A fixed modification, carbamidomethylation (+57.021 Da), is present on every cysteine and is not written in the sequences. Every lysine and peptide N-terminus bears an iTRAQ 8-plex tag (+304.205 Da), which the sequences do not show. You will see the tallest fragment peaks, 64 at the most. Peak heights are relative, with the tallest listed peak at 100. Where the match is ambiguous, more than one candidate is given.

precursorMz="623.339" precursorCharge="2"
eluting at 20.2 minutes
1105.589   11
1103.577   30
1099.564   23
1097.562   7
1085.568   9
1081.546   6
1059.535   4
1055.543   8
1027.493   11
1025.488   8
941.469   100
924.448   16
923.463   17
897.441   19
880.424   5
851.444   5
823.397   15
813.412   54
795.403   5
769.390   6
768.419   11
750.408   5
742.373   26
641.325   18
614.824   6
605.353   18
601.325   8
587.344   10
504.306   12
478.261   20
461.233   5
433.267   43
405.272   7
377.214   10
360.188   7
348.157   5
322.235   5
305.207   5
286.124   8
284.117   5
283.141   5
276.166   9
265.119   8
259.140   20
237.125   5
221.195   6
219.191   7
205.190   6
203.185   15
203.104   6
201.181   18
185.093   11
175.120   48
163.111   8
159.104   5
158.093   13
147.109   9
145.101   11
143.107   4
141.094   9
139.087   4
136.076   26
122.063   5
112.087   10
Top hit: QATYTTTR (99%)
Mods: only the fixed ones; Calculated monoisotopic mass: 1244.6668 Da; Share of listed intensity explained: 48%; Bond coverage: 7 of 7; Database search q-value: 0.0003; Measured neutral mass: 1244.663 Da
Peak annotations: 175.120 (y1), 276.166 (y2), 377.214 (y3), 478.261 (y4), 641.325 (y5), 742.373 (y6), 813.412 (y7), 433.267 (b1), 504.306 (b2), 605.353 (b3), 768.419 (b4), 158.093 (y1-NH3), 259.140 (y2-NH3), 360.188 (y3-NH3), 461.233 (y4-NH3), 795.403 (y7-H2O), 587.344 (b3-H2O), 750.408 (b4-H2O), 405.272 (a1), 614.824 (prec-NH3 2+), 185.093 (internal TT-H2O), 203.104 (internal TT), 237.125 (internal TY-CO), 265.119 (internal TY), 112.087 (imm. R-NH3), 136.076 (imm. Y)

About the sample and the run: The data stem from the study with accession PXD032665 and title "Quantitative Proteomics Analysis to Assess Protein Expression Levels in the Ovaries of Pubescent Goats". The sample analysed here came from Capra hircus. Recorded for this sample: strain: Anhui white goat; material: ovary; itraq mix: prepubertal and pubertal ovaries. The proteins underwent trypsin digestion. Acquisition was done on Q Exactive HF.